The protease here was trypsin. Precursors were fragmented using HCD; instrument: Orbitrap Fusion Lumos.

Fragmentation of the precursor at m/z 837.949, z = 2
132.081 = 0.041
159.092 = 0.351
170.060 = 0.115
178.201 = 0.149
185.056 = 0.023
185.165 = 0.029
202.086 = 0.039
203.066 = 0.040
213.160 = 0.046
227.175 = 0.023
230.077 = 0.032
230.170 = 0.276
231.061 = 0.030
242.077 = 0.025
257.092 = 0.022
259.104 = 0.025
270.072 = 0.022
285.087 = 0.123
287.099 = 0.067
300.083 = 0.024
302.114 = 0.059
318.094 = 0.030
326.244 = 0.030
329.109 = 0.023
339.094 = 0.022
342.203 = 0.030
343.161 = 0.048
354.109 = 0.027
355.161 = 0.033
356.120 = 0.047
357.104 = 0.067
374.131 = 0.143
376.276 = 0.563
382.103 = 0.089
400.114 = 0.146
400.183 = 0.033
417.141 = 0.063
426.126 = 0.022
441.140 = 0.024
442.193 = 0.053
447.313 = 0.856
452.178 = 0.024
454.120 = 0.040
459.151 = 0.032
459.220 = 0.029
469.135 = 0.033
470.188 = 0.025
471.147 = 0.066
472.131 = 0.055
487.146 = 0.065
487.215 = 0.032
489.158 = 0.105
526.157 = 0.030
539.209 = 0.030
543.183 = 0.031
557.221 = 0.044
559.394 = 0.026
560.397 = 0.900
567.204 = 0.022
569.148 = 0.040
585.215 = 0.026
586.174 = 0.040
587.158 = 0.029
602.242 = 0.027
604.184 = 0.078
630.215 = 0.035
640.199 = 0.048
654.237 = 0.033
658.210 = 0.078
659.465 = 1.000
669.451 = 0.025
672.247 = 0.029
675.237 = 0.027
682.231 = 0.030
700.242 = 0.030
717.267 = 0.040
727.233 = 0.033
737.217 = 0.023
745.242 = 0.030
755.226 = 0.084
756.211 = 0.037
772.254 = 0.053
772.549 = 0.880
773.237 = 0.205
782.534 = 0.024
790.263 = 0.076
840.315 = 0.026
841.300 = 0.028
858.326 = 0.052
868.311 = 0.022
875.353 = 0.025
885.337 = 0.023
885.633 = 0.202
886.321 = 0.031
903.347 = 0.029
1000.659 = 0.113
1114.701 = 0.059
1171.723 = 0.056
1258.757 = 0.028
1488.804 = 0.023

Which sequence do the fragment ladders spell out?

The precursor sits at m/z 837.949 with charge 2+, so the neutral mass is 1673.883 Da.

With water plus a proton (19.018) as the starting point, the y ladder from the C-terminus reads:
y1 376.276: +357.258 = K(+229.16)
y2 447.313: +71.037 = A
y3 560.397: +113.084 = L/I
y4 659.465: +99.068 = V
y5 772.549: +113.084 = L/I
y6 885.633: +113.084 = L/I
y7 1000.659: +115.026 = D
y8 1114.701: +114.042 = N
y9 1171.723: +57.022 = G
y10 1258.757: +87.034 = S
y12 1488.804: +230.047 = a gap consistent with D + D
The last y ion falls 186.09 short of MH+, which corresponds to W

Here is the b series, read from the N-terminus and starting from a proton (1.007):
b2 302.114: +301.107 = possibly D + W
b3 417.141: +115.027 = D
b? 675.237: +258.096 = a gap consistent with E + E
b? 790.263: +115.026 = D
b? 903.347: +113.084 = L/I

Joining the ladders at b 302.114 and y 1488.804: 115.02 = D

The spectrum is assigned to WDDSGNDIIVLAK(tmt), calculated mass 1673.883 Da. Caveat: nothing in these steps tells L from I.

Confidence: 99%
Identified fragments:
159.092 immonium W
185.056 internal DS-H2O
185.165 internal IV-CO
203.066 internal DS
213.160 internal IV
227.175 internal II
230.077 internal ND
230.170 tag ion
231.061 internal DD
259.104 internal SGN
287.099 internal GND
300.083 internal DDS-H2O
302.114 b2
318.094 internal DDS
326.244 internal IIV
342.203 internal DII
343.161 internal NDI
374.131 internal DSGN
376.276 y1
400.183 internal GNDI
417.141 b3
447.313 y2
543.183 b5-H2O
560.397 y3
658.210 b6-NH3
659.465 y4
675.237 b6
772.254 b7-H2O
772.549 y5
773.237 b7-NH3
790.263 b7
875.353 a8
885.337 b8-H2O
885.633 y6
886.321 b8-NH3
903.347 b8
1000.659 y7
1114.701 y8
1171.723 y9
1258.757 y10
1488.804 y12